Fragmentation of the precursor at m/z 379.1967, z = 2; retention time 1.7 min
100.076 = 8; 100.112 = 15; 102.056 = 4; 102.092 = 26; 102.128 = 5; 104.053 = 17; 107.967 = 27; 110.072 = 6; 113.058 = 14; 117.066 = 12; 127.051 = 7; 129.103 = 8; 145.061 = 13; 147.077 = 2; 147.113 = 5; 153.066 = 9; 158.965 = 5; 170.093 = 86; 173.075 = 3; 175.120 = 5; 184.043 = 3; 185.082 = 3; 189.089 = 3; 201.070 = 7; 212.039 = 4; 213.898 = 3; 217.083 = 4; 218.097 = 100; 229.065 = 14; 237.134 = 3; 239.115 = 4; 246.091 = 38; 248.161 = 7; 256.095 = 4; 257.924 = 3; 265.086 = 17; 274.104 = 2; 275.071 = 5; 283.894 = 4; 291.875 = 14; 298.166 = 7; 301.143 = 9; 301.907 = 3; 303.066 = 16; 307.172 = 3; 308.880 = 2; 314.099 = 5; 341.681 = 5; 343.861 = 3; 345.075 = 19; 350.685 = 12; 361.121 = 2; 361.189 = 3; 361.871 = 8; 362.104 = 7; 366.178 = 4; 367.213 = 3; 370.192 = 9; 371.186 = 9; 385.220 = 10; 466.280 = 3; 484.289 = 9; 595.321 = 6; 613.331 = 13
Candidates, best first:
* GSEVHTK (confidence 0.99)
Mods: none; Chemical formula: C31H52N10O12; Monoisotopic mass: 756.3766 Da; Precursor mass error: +2.9 ppm; Matched intensity: 21%; Backbone bonds with an ion: 6 of 6; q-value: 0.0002; From protein: Desmin (Des, P31001); Observed mass: 756.379 Da
Interpreted peaks: [(147.113, "y1 +K"), (248.161, "y2 +T"), (385.220, "y3 +H"), (484.289, "y4 +V"), (613.331, "y5 +E"), (307.172, "y5^2"), (350.685, "y6^2 +S"), (145.061, "b2 +GS"), (274.104, "b3 +E"), (129.103, "y1-18"), (367.213, "y3-18"), (466.280, "y4-18"), (595.321, "y5-18"), (298.166, "y5-18^2"), (341.681, "y6-18^2"), (127.051, "b2-18"), (256.095, "b3-18"), (117.066, "a2"), (370.192, "prec-18^2"), (102.056, "immonium E"), (110.072, "immonium H")]

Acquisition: Sample organism: Mus musculus. Experimental condition: strain: C2C12; material: cells; treatment: lactate; dose: 50 mM; extract: anti-lactyl-lysine immunoprecipitation. Digested with trypsin. MS/MS on Orbitrap Exploris 480, fragmentation by HCD.